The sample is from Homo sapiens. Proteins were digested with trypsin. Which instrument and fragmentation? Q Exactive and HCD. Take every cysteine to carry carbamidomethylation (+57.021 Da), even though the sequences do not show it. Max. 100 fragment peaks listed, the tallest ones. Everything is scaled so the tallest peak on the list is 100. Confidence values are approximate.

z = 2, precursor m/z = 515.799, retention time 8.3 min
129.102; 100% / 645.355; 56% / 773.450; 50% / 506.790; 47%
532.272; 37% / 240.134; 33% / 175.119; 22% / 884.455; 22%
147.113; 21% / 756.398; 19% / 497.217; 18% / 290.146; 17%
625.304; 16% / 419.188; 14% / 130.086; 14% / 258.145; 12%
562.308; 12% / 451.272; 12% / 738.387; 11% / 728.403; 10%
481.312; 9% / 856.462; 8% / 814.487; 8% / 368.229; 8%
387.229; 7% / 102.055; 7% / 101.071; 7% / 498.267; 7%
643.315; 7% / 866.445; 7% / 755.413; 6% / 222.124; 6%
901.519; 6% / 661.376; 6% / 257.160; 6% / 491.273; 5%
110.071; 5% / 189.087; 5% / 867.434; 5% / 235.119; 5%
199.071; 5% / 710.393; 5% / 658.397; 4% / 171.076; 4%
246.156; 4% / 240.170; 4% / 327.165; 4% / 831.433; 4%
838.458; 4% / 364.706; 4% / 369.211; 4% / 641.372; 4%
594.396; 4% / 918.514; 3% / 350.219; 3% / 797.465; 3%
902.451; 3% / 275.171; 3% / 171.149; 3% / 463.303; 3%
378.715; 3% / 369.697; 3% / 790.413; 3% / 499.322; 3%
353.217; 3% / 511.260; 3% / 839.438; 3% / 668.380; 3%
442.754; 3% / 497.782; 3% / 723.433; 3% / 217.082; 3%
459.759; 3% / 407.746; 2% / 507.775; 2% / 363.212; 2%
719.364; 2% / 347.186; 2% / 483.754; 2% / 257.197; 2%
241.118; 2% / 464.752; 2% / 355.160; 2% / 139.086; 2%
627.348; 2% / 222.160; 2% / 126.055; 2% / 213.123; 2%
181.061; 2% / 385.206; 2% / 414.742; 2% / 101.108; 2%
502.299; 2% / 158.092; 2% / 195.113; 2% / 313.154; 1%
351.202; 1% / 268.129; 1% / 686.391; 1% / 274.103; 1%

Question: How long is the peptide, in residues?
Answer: It has 8 residues.

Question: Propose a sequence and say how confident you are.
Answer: EKKLLEDR (prob. 0.99)

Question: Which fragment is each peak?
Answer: 101.108 = immonium K | 102.055 = a1 | 158.092 = y1-NH3 | 175.119 = y1 | 240.134 = b2-H2O | 241.118 = b2-NH3 | 257.197 = internal KK | 258.145 = b2 | 290.146 = y2 | 368.229 = b3-H2O | 369.211 = b3-NH3 | 378.715 = y6-NH3++ | 387.229 = y6++ | 419.188 = y3 | 451.272 = y7++ | 481.312 = b4-H2O | 499.322 = b4 | 506.790 = prec-H2O++ | 532.272 = y4 | 594.396 = b5-H2O | 627.348 = y5-H2O | 645.355 = y5 | 723.433 = b6-H2O | 773.450 = y6 | 838.458 = b7-H2O
Probably mixed in: ESGVRNLQK (2+, m/z 515.79): 147.113 = y1 | 217.082 = b2 | 274.103 = b3 | 275.171 = y2 | 502.299 = y4 | 643.315 = b6 | 658.397 = y5 | 756.398 = b7 | 814.487 = y7 | 884.455 = b8 | 901.519 = y8